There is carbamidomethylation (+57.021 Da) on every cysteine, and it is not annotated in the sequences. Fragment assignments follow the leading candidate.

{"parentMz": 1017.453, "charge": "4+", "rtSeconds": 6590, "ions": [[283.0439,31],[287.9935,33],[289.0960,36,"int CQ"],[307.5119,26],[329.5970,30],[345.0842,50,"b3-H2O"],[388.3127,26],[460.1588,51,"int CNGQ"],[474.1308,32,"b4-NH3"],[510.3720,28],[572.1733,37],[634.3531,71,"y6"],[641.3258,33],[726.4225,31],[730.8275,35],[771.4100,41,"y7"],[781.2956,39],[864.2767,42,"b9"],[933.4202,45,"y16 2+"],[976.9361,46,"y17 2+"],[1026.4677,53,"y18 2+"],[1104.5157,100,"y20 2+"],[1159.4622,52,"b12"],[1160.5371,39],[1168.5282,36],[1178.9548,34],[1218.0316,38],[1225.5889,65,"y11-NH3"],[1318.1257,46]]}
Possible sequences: {"DSCQGDSGGPVVCNGQLQGVVSWGYGCAERDHPGVYAK": "60%"}
Neutral mass: 4065.783 Da

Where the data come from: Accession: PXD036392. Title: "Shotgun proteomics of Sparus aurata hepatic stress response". Taxon: Sparus aurata. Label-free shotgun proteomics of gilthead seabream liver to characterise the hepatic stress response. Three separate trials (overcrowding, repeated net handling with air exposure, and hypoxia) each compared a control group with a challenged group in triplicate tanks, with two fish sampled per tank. Recorded for this sample: material: liver; trial: net handling; time: 45 days. Proteolysis: trypsin. Instrument used: Q Exactive.